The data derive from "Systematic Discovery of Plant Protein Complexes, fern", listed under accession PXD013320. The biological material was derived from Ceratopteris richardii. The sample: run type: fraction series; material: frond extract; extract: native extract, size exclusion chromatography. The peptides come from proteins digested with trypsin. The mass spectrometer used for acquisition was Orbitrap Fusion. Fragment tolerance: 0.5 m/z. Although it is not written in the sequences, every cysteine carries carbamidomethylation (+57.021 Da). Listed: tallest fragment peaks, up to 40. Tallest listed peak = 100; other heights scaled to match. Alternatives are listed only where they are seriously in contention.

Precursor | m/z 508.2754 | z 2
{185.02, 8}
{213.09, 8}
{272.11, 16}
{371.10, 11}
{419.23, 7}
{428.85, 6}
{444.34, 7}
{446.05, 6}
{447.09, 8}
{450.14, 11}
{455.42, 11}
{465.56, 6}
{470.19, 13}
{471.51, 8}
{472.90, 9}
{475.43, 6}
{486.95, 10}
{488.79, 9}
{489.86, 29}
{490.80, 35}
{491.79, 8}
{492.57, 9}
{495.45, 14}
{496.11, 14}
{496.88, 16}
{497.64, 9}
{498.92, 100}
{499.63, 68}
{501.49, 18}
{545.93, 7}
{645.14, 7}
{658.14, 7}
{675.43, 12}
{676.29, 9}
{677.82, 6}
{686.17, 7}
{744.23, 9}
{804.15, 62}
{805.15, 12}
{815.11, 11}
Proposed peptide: VTESEVVPR
ID confidence: good
PTMs: none | Error: +1.6 ppm | Explained intensity: 26% | Bond coverage: 4 of 8 | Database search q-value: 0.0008 | From protein: Eukaryotic translation initiation factor 3 subunit C (KP509_11G061000, A0A8T2TV75) | Protein positions: 108-116 | Neutral mass: 1014.536 Da | Order not shown by the fragments: V1-E3, S4-E5, P8-R9
Assigned peaks: y2 +PR = 272.11; y3 +V = 371.10; y4 +V = 470.19; y6 +SE = 686.17; b6 = 645.14; b7 +V = 744.23; precursor-H2O++ = 498.92